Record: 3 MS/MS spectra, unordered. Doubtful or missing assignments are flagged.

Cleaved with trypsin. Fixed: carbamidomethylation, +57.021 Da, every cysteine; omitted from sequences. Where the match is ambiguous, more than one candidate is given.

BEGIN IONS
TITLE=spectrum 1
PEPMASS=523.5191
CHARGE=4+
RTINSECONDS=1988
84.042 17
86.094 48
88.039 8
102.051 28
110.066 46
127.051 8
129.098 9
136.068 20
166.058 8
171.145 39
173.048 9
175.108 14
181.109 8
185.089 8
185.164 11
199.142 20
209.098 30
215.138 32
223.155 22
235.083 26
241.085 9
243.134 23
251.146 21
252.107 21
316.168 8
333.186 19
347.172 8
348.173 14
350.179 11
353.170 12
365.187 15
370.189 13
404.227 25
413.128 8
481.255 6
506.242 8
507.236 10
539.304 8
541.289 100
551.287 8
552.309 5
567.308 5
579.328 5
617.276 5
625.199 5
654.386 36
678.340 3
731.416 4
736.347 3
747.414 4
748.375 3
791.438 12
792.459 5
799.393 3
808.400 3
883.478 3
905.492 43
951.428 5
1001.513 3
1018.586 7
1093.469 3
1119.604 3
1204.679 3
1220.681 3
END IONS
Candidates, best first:
  VVLEGDEETTINHIHATGR (50%)
  VVLEGDEETTLNHIHATGR (50%)
Peaks accounted for, assuming the first:
86.094	immonium L/I
88.039	immonium D
171.145	a2
181.109	y5^3
199.142	b2
215.138	internal TI
243.134	internal LE
316.168	y3-NH3
333.186	y3
404.227	y4
541.289	y5
551.287	y10-H2O^2
654.386	y6
791.438	y7
905.492	y8
1001.513	y9-NH3
1018.586	y9
1119.604	y10
1220.681	y11

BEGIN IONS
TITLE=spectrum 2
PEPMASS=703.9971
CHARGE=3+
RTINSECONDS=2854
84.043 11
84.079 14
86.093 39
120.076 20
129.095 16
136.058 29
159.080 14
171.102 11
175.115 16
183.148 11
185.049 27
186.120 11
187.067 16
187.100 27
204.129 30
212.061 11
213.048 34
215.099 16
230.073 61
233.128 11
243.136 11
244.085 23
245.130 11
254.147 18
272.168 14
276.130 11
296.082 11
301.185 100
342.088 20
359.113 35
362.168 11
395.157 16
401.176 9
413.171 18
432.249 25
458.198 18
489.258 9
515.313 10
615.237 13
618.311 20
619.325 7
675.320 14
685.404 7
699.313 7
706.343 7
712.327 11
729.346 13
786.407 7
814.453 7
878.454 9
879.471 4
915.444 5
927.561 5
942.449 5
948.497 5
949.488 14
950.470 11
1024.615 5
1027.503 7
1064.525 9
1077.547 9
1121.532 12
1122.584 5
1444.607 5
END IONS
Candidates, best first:
  DNEVLGTM[Oxidation]IGNFQGEGMPGK (80%)
  DNEVIGTM[Oxidation]IGNFQGEGMPGK (15%)
Peaks accounted for, assuming the first:
84.043	immonium E-H2O
84.079	immonium K-NH3
159.080	internal GT
204.129	y2
212.061	b2-H2O
213.048	b2-NH3
230.073	b2
245.130	y5^2
272.168	internal LGT
301.185	y3
342.088	b3-NH3
359.113	b3
458.198	b4
489.258	y5
618.311	y6
619.325	y6+i
675.320	y7
712.327	b7-NH3
729.346	b7
950.470	y9
1064.525	y10
1121.532	y11

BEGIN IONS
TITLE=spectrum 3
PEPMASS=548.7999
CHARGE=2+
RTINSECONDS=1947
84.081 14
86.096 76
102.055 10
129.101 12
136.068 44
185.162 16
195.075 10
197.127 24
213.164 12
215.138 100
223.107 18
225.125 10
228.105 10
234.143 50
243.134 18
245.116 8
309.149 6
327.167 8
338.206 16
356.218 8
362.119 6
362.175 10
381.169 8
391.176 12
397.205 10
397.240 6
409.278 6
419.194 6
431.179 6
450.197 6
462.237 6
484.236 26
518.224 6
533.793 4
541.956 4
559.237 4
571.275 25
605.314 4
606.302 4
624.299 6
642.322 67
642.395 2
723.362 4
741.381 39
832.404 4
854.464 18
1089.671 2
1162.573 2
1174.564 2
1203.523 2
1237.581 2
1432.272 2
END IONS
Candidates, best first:
  ELLVASSYSK (50%)
  ELIVASSYSK (50%)
Peaks accounted for, assuming the first:
84.081	immonium K-NH3
86.096	immonium L/I
102.055	a1
129.101	y1-H2O
185.162	internal LV-CO
213.164	internal LV
215.138	a2
225.125	b2-H2O
234.143	y2
243.134	b2
338.206	b3-H2O
356.218	b3
362.175	y7-H2O^2
397.205	y3
484.236	y4
571.275	y5
624.299	y6-H2O
642.322	y6
723.362	y7-H2O
741.381	y7
854.464	y8